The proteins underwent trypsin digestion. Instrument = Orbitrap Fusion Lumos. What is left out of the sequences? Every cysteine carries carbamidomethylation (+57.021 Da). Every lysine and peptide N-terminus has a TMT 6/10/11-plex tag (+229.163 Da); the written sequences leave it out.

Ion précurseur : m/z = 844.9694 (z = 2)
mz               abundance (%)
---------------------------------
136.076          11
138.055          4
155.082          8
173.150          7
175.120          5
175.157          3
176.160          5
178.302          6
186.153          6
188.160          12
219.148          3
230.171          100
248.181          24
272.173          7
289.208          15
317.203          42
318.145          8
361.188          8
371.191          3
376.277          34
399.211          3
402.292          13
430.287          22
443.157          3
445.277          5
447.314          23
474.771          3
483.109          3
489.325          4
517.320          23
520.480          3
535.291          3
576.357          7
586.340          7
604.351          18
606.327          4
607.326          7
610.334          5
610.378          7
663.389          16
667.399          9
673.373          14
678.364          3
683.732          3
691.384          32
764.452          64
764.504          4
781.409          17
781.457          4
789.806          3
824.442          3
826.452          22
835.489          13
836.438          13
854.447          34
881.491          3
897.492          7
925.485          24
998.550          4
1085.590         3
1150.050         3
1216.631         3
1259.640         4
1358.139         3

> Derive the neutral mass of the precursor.
Subtract 1.00728 from the m/z and multiply the result by 2: 1687.924 Da.

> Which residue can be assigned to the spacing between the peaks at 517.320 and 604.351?
Subtraction gives 87.031, which matches the residue mass of serine (S) (87.032).

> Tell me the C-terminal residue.
Lysine (K).

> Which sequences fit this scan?
SLSSSYAPGYAK
Match confidence: 0.99

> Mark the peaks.
136.076	imm(Y)
155.082	PG internal
230.171	whole tag
289.208	a1
317.203	b1
318.145	PGY internal
376.277	y1
402.292	a2
430.287	b2
447.314	y2
489.325	a3
517.320	b3
576.357	a4
586.340	b4-H2O
604.351	b4
610.378	y3
663.389	a5
667.399	y4
673.373	b5-H2O
691.384	b5
764.452	y5
826.452	a6
835.489	y6
854.447	b6
897.492	a7
925.485	b7
998.550	y7
1085.590	y8
1259.640	y10